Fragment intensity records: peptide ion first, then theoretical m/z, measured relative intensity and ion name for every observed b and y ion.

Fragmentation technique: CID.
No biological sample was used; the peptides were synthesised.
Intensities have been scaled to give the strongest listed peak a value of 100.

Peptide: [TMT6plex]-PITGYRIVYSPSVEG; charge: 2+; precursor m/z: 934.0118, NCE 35
327.223 → 1.0 "b1"
440.307 → 6.0 "b2"
488.235 → 10.0 "y5"
515.816 → 3.0 "b7²⁺"
541.355 → 4.0 "b3"
565.350 → 5.0 "b8²⁺"
575.267 → 3.0 "y6"
598.376 → 5.0 "b4"
635.327 → 3.0 "y11²⁺"
646.882 → 10.0 "b9²⁺"
663.838 → 6.0 "y12²⁺"
690.398 → 13.0 "b10²⁺"
714.362 → 1.0 "y13²⁺"
738.330 → 5.0 "y7"
761.440 → 5.0 "b5"
770.904 → 2.0 "y14²⁺"
782.440 → 49.0 "b12²⁺"
831.974 → 30.0 "b13²⁺"
837.399 → 9.0 "y8"
896.496 → 100.0 "b14²⁺"
917.541 → 11.0 "b6"
1030.625 → 4.0 "b7"
1106.584 → 4.0 "y10"
1129.693 → 11.0 "b8"
1269.647 → 3.0 "y11"
1292.756 → 14.0 "b9"
1326.669 → 9.0 "y12"
1379.788 → 14.0 "b10"
1427.717 → 12.0 "y13"
1540.801 → 2.0 "y14"
1563.873 → 3.0 "b12"

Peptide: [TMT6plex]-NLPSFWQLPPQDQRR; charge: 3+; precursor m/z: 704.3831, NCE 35
230.143 → 66.7 "y3²⁺"
344.213 → 16.7 "b1"
448.738 → 66.7 "y7²⁺"
457.297 → 33.3 "b2"
459.279 → 16.7 "y3"
505.281 → 33.3 "y8²⁺"
641.382 → 33.3 "b4"
788.450 → 100.0 "b5"
827.926 → 66.7 "y13²⁺"
884.468 → 33.3 "y14²⁺"
896.470 → 33.3 "y7"
969.015 → 66.7 "b14²⁺"
974.530 → 16.7 "b6"
1102.588 → 33.3 "b7"
1215.672 → 50.0 "b8"
1652.863 → 33.3 "b12"

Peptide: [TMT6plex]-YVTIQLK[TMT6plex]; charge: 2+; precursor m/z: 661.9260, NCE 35
365.755 → 2.0 "y4²⁺"
376.276 → 48.0 "y1"
393.234 → 71.0 "b1"
416.279 → 1.0 "y5²⁺"
489.360 → 48.0 "y2"
492.302 → 66.0 "b2"
593.350 → 49.0 "b3"
617.418 → 66.0 "y3"
706.434 → 30.0 "b4"
730.502 → 38.0 "y4"
831.550 → 100.0 "y5"
834.492 → 52.0 "b5"
930.619 → 76.0 "y6"
947.576 → 34.0 "b6"

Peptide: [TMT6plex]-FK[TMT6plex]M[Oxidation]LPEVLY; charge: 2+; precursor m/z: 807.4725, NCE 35
377.239 → 2.0 "b1"
497.812 → 8.0 "b4²⁺"
523.276 → 4.0 "y4"
546.338 → 2.0 "b5²⁺"
610.859 → 34.0 "b6²⁺"
619.357 → 2.0 "y8²⁺"
620.329 → 5.0 "y5"
660.393 → 74.0 "b7²⁺"
716.936 → 100.0 "b8²⁺"
733.413 → 2.0 "y6"
734.497 → 3.0 "b2"
881.532 → 2.0 "b3"
994.616 → 7.0 "b4"
1091.669 → 4.0 "b5"
1237.706 → 2.0 "y8"
1319.780 → 1.0 "b7"

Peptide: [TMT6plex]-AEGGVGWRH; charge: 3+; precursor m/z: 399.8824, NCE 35
156.077 → 14.0 "y1"
156.593 → 2.0 "y2²⁺"
249.632 → 6.0 "y3²⁺"
278.143 → 70.0 "y4²⁺"
301.207 → 2.0 "b1"
312.178 → 11.0 "y2"
327.677 → 14.0 "y5²⁺"
356.188 → 4.0 "y6²⁺"
384.699 → 22.0 "y7²⁺"
430.250 → 10.0 "b2"
449.220 → 2.0 "y8²⁺"
487.271 → 9.0 "b3"
498.257 → 24.0 "y3"
521.785 → 74.0 "b8²⁺"
544.293 → 100.0 "b4"
555.279 → 93.0 "y4"
643.361 → 25.0 "b5"
654.347 → 2.0 "y5"
700.383 → 5.0 "b6"

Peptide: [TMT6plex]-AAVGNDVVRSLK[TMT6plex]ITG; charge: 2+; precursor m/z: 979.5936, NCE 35
301.207 → 6.0 "b1"
372.244 → 13.0 "b2"
471.313 → 11.0 "b3"
528.334 → 4.0 "b4"
556.325 → 2.0 "b9²⁺"
601.395 → 10.0 "y9²⁺"
642.377 → 7.0 "b5"
647.429 → 8.0 "y4"
656.383 → 3.0 "b11²⁺"
658.909 → 3.0 "y10²⁺"
715.930 → 2.0 "y11²⁺"
744.441 → 5.0 "y12²⁺"
757.404 → 43.0 "b6"
760.513 → 6.0 "y5"
793.975 → 3.0 "y13²⁺"
829.494 → 10.0 "y14²⁺"
835.012 → 100.0 "b12²⁺"
847.545 → 11.0 "y6"
856.473 → 9.0 "b7"
891.554 → 51.0 "b13²⁺"
942.078 → 39.0 "b14²⁺"
955.541 → 7.0 "b8"
1003.646 → 5.0 "y7"
1102.715 → 5.0 "y8"
1111.642 → 5.0 "b9"
1198.674 → 3.0 "b10"
1201.783 → 30.0 "y9"
1311.758 → 5.0 "b11"
1316.810 → 4.0 "y10"
1430.853 → 3.0 "y11"
1487.874 → 11.0 "y12"
1586.943 → 5.0 "y13"
1657.980 → 5.0 "y14"

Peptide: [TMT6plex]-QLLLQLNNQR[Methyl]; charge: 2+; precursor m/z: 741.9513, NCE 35
317.193 → 10.0 "y2"
329.685 → 20.0 "y5²⁺"
358.229 → 58.0 "b1"
431.236 → 10.0 "y3"
471.313 → 58.0 "b2"
506.799 → 3.0 "y8²⁺"
545.279 → 36.0 "y4"
563.341 → 4.0 "y9²⁺"
584.397 → 100.0 "b3"
658.363 → 57.0 "y5"
697.481 → 73.0 "b4"
786.422 → 39.0 "y6"
825.540 → 81.0 "b5"
899.506 → 64.0 "y7"
938.624 → 43.0 "b6"
1012.590 → 72.0 "y8"
1052.667 → 35.0 "b7"
1125.674 → 76.0 "y9"
1166.709 → 13.0 "b8"
1294.768 → 36.0 "b9"

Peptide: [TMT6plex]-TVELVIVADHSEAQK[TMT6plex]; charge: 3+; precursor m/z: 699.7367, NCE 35
252.671 → 3.0 "y2²⁺"
288.189 → 1.0 "y3²⁺"
331.218 → 7.0 "b1"
376.276 → 74.0 "y1"
430.286 → 6.0 "b2"
464.756 → 64.0 "y6²⁺"
504.334 → 86.0 "y2"
522.270 → 20.0 "y7²⁺"
557.788 → 16.0 "y8²⁺"
559.329 → 20.0 "b3"
575.371 → 72.0 "y3"
607.322 → 18.0 "y9²⁺"
653.882 → 65.0 "b10²⁺"
663.864 → 10.0 "y10²⁺"
672.413 → 45.0 "b4"
704.414 → 22.0 "y4"
713.399 → 5.0 "y11²⁺"
761.919 → 60.0 "b12²⁺"
769.941 → 5.0 "y12²⁺"
771.481 → 62.0 "b5"
791.446 → 100.0 "y5"
797.438 → 90.0 "b13²⁺"
834.462 → 5.0 "y13²⁺"
861.467 → 37.0 "b14²⁺"
883.996 → 9.0 "y14²⁺"
884.565 → 57.0 "b6"
928.505 → 25.0 "y6"
983.634 → 29.0 "b7"
1043.532 → 19.0 "y7"
1054.671 → 22.0 "b8"
1114.569 → 17.0 "y8"
1169.698 → 64.0 "b9"
1213.637 → 4.0 "y9"
1326.721 → 1.0 "y10"

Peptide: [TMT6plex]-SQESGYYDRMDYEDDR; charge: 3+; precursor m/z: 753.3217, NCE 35
290.146 → 14.0 "y2"
405.173 → 1.0 "y3"
445.261 → 1.0 "b2"
550.227 → 8.0 "y8²⁺"
574.303 → 4.0 "b3"
658.309 → 3.0 "b9²⁺"
661.335 → 2.0 "b4"
689.272 → 7.0 "y10²⁺"
697.279 → 11.0 "y5"
718.357 → 4.0 "b5"
723.830 → 5.0 "b10²⁺"
781.343 → 32.0 "b11²⁺"
799.315 → 2.0 "y12²⁺"
812.306 → 2.0 "y6"
842.831 → 6.0 "y13²⁺"
862.875 → 2.0 "b12²⁺"
881.420 → 3.0 "b6"
927.396 → 9.0 "b13²⁺"
943.346 → 3.0 "y7"
971.381 → 1.0 "y15²⁺"
984.910 → 100.0 "b14²⁺"
1042.423 → 22.0 "b15²⁺"
1044.484 → 2.0 "b7"
1159.510 → 7.0 "b8"

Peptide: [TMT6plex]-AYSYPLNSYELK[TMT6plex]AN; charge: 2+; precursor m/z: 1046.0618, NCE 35
301.207 → 5.0 "b1"
464.271 → 22.0 "b2"
551.303 → 40.0 "b3"
561.356 → 7.0 "y3"
674.440 → 10.0 "y4"
689.382 → 2.0 "y10²⁺"
714.366 → 65.0 "b4"
770.914 → 3.0 "y11²⁺"
803.482 → 7.0 "y5"
811.419 → 4.0 "b5"
924.503 → 15.0 "b6"
944.516 → 100.0 "b12²⁺"
966.546 → 18.0 "y6"
980.035 → 87.0 "b13²⁺"
1038.546 → 20.0 "b7"
1053.578 → 5.0 "y7"
1125.578 → 6.0 "b8"
1167.621 → 9.0 "y8"
1280.705 → 4.0 "y9"
1288.641 → 5.0 "b9"
1377.758 → 68.0 "y10"
1417.684 → 11.0 "b10"
1530.768 → 7.0 "b11"
1540.821 → 8.0 "y11"
1627.853 → 9.0 "y12"
1790.916 → 5.0 "y13"

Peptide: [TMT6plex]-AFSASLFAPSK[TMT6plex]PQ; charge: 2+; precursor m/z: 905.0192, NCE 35
301.207 → 3.0 "b1"
448.276 → 7.0 "b2"
535.308 → 10.0 "b3"
601.387 → 3.0 "y3"
602.350 → 2.0 "y9²⁺"
606.345 → 13.0 "b4"
688.419 → 4.0 "y4"
693.377 → 18.0 "b5"
754.919 → 2.0 "y12²⁺"
783.458 → 100.0 "b11²⁺"
785.472 → 72.0 "y5"
806.461 → 27.0 "b6"
831.985 → 20.0 "b12²⁺"
856.509 → 34.0 "y6"
953.529 → 39.0 "b7"
1003.577 → 25.0 "y7"
1024.567 → 55.0 "b8"
1116.661 → 7.0 "y8"
1203.693 → 10.0 "y9"
1208.651 → 2.0 "b10"
1274.731 → 5.0 "y10"
1361.763 → 5.0 "y11"
1508.831 → 3.0 "y12"
1565.909 → 2.0 "b11"